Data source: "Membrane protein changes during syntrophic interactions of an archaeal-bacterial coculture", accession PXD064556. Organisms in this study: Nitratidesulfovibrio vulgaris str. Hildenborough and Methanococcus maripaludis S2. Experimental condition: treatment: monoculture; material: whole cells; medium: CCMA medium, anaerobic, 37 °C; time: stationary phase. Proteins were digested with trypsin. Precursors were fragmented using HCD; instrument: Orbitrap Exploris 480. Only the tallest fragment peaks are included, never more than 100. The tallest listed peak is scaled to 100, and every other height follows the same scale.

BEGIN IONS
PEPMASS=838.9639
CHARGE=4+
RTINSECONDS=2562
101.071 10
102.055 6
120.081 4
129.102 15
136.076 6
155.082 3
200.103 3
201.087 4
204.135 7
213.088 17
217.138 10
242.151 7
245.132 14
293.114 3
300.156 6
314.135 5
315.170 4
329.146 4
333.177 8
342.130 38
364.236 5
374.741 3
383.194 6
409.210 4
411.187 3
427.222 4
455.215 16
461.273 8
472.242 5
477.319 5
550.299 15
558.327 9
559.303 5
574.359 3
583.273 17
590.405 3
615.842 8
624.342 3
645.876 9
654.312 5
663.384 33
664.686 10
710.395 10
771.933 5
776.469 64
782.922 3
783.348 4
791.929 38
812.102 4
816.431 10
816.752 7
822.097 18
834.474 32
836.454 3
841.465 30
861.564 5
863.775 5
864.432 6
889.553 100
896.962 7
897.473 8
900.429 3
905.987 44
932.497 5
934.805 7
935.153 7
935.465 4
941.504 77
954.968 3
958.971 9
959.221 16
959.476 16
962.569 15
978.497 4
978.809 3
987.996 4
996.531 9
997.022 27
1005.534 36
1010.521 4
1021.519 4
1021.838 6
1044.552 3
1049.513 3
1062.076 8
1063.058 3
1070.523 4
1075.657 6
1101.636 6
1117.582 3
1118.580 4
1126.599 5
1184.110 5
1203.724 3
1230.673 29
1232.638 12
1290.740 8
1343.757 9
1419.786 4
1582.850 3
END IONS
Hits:
1. ADIIHILIPDELQAEVYESQIKPYLKEGK (very strong, 99%)
PTMs: none | Monoisotopic mass: 3351.7966 Da | Cleavages seen: 22 of 28 | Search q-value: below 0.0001 | Protein: Ketol-acid reductoisomerase (NADP(+)) (ilvC, Q6LZH4) | Protein positions: 73-101 | Precursor neutral mass: 3351.826 Da
Fragment assignments: 101.071 (Q immonium) | 102.055 (E immonium) | 129.102 (y1-H2O) | 136.076 (Y immonium) | 200.103 (QA internal) | 201.087 (AE internal) | 204.135 (y2) | 213.088 (PD internal) | 242.151 (LQ internal) | 293.114 (YE internal) | 300.156 (b3) | 315.170 (y3-H2O) | 329.146 (QAE internal) | 333.177 (y3) | 342.130 (PDE internal) | 364.236 (IIH internal) | 455.215 (IPDE internal) | 461.273 (y4) | 477.319 (IIHI internal) | 550.299 (b5) | 574.359 (y5) | 583.273 (PDELQ internal) | 615.842 (b11^2+) | 645.876 (y11^2+) | 654.312 (PDELQA internal) | 663.384 (b6) | 710.395 (y12^2+) | 771.933 (b14^2+) | 776.469 (b7) | 782.922 (y13-H2O^2+) | 791.929 (y13^2+) | 822.097 (y21^3+) | 834.474 (y7) | 836.454 (b15^2+) | 841.465 (y14^2+) | 889.553 (b8) | 905.987 (y15^2+) | 932.497 (y16-H2O^2+) | 941.504 (y16^2+) | 962.569 (y8) | 996.531 (y17-H2O^2+) | 997.022 (y17-NH3^2+) | 1005.534 (y17^2+) | 1062.076 (y18^2+) | 1075.657 (y9) | 1101.636 (b10) | 1117.582 (y19-H2O^2+) | 1126.599 (y19^2+) | 1184.110 (y20^2+) | 1230.673 (b11) | 1232.638 (y21^2+) | 1290.740 (y11) | 1343.757 (b12) | 1419.786 (y12) | 1582.850 (y13)